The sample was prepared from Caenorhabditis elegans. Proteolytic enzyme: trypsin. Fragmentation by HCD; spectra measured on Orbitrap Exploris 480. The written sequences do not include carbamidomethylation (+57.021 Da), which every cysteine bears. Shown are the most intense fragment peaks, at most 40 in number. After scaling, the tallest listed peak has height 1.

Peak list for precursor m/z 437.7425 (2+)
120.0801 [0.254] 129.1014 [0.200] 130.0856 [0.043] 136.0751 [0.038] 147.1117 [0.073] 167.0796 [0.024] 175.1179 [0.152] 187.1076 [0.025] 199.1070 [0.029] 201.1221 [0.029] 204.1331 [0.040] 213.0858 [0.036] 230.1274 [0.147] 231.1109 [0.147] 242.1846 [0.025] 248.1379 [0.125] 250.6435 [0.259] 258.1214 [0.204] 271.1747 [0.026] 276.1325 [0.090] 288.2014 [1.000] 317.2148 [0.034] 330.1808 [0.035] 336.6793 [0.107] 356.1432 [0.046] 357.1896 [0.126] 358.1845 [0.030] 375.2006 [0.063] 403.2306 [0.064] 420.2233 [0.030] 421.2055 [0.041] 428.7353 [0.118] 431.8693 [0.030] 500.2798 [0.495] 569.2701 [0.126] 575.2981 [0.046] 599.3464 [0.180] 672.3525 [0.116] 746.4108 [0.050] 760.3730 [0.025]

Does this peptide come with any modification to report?
None.

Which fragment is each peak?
{"y1 +R": 175.1179, "y2 +I": 288.2014, "y3 +D": 403.2306, "y4 +P": 500.2798, "y4 2+": 250.6435, "y5 +V": 599.3464, "y6 +F": 746.4108, "b2 +QF": 276.1325, "b3 +V": 375.2006, "y2-NH3": 271.1747, "b2-H2O": 258.1214, "b3-H2O": 357.1896, "b5-H2O": 569.2701, "a2": 248.1379, "precursor-H2O 2+": 428.7353, "internal-PD": 213.0858, "immonium F": 120.0801}

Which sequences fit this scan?
QFVPDIR 99%

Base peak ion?
Assignment for m/z 288.2014: y2, i.e. the last 2 residues (IR), charge 1+.

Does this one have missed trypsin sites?
No missed cleavages.

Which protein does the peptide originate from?
Dynactin subunit 4 (dnc-4, Q18194), residues 266 to 272.

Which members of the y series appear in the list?
y1, y2, y3, y4, y5 and y6.